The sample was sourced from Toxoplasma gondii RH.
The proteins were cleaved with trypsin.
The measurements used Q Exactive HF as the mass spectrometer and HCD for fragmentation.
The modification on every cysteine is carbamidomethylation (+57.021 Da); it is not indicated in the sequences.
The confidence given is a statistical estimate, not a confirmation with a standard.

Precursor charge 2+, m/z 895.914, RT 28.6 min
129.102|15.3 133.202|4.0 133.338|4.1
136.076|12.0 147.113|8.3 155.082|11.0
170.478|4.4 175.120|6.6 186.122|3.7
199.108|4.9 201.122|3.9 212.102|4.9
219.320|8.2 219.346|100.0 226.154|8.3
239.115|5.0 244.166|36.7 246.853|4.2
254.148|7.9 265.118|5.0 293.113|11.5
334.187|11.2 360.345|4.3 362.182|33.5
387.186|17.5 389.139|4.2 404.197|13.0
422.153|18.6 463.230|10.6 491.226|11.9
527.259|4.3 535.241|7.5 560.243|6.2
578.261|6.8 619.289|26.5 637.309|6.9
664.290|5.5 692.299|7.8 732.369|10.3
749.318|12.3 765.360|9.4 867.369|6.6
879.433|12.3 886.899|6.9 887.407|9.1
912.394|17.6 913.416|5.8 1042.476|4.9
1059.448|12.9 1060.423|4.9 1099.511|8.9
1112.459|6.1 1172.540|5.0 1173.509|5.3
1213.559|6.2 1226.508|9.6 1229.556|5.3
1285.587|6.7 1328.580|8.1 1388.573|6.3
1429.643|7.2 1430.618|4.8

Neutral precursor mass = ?
Neutral mass: 1789.813 Da; formula: (m/z − 1.00728) × 2.

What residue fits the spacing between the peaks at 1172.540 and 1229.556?
The gap equals 57.016 and corresponds to glycine (G), which has a residue mass of 57.021.

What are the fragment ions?
y1 at 147.11 | y2 at 244.17 | y3 at 404.20 | y4 at 491.23 | y6 at 619.29 | y7 at 732.37 | y8 at 879.43 | y10 at 1099.51 | y11 at 1213.56 | y12 at 1328.58 | y13 at 1429.64 | b3 at 362.18 | b4 at 463.23 | b5 at 578.26 | b6 at 692.30 | b7 at 749.32 | b8 at 912.39 | b9 at 1059.45 | b10 at 1172.54 | b11 at 1229.56 | y1-H2O at 129.10 | y2-H2O at 226.15 | b5-H2O at 560.24 | a3 at 334.19 | prec-H2O^2+ at 886.90 | prec-NH3^2+ at 887.41 | int. HT at 239.12 | Imm-Y at 136.08

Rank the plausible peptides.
{"(pyro)-QLHTDNGYFIGASCPK": "almost certain"}

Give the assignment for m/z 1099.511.
The ion y10 gives the peak at m/z 1099.511; it corresponds to the last 10 residues (GYFIGASCPK), charge 1+.